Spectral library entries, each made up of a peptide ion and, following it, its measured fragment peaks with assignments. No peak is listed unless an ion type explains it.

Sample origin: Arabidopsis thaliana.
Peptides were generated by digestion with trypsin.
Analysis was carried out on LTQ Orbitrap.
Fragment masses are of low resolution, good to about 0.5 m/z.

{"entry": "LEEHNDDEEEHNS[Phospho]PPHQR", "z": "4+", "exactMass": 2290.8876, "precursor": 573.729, "mass_to_charge": [549.54, 317.83, 781.04, 474.73, 853.42, 634.46, 537.21, 738.34], "y": [100, 17, 15, 12, 6, 4, 4, 4], "assignment": ["prec-H3PO4++++", "y5++", "b13-H3PO4++", "y11-H2O+++", "b7", "y5", "y4", "b6"]}
Posterior probability: 0.99

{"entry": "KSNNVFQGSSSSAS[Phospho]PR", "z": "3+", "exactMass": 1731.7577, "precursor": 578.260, "mass_to_charge": [560.11, 510.20, 684.25, 612.47, 682.47, 568.73, 439.16, 543.15, 690.34], "y": [100, 49, 43, 40, 27, 25, 24, 21, 16], "assignment": ["b11-H2O++ or b11-NH3++", "y4", "y6", "b12++", "b14-H3PO4++", "b11++", "y3", "b5", "b6"]}
Posterior probability: 0.98